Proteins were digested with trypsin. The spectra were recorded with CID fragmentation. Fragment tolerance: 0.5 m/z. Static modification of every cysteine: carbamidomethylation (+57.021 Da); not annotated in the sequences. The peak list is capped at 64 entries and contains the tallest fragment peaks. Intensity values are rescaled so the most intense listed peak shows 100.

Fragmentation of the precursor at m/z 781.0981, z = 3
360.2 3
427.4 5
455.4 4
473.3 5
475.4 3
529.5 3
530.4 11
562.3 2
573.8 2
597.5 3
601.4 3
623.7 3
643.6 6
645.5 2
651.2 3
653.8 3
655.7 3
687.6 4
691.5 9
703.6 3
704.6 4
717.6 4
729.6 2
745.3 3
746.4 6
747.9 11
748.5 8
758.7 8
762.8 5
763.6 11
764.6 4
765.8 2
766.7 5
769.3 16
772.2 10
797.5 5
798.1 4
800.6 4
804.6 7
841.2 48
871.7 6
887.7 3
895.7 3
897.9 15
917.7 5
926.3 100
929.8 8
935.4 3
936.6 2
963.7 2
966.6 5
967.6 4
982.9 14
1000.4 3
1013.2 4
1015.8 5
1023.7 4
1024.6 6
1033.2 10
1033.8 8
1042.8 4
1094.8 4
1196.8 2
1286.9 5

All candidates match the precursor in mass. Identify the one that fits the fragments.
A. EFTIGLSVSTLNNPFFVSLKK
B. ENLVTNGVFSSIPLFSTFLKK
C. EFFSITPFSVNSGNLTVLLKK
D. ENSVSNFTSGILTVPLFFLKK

Choice A, EFTIGLSVSTLNNPFFVSLKK.

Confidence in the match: confident, 99%
Identified fragments: 360.2 (b3-H2O), 473.3 (b4-H2O), 475.4 (y4), 530.4 (b5-H2O), 597.5 (y10++), 653.8 (y11++), 747.9 (y13++), 797.5 (y14++), 841.2 (y15++), 897.9 (y16++), 926.3 (y17++), 982.9 (y18++), 1033.2 (y19++)